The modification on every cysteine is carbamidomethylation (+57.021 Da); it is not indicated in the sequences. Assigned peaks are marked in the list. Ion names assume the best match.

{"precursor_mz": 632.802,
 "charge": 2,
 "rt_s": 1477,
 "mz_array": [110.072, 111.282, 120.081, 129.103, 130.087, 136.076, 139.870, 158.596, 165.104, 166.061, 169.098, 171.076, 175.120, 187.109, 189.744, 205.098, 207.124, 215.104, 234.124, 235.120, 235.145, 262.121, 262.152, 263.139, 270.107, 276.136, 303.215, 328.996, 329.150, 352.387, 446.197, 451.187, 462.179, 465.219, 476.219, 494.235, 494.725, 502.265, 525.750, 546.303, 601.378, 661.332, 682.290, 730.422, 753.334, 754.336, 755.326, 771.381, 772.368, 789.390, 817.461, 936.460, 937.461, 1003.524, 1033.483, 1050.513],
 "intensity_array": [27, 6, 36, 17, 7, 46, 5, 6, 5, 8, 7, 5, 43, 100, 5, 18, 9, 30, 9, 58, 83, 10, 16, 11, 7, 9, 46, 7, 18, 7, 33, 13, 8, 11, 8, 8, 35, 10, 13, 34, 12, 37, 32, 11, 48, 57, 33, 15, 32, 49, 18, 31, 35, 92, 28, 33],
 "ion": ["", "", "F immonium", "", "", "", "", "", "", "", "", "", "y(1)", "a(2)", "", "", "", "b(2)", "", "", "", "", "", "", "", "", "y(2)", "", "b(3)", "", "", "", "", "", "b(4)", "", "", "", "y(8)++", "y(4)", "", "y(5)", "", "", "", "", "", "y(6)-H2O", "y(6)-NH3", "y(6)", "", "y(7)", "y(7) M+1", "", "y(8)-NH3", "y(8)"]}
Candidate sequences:
1. DVNFQDNEKR (secure, 99%)
Calculated mass: 1263.5844 Da
Backbone bonds with an ion: 7 of 9
Source protein: Serine/threonine-protein phosphatase 6 regulatory ankyrin repeat subunit A (ANKRD28, O15084)
Protein's organism: Homo sapiens
Order not fixed by the main ion series: D1-V2, N7-E8

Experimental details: Derived from Homo sapiens. Which fragmentation method? HCD.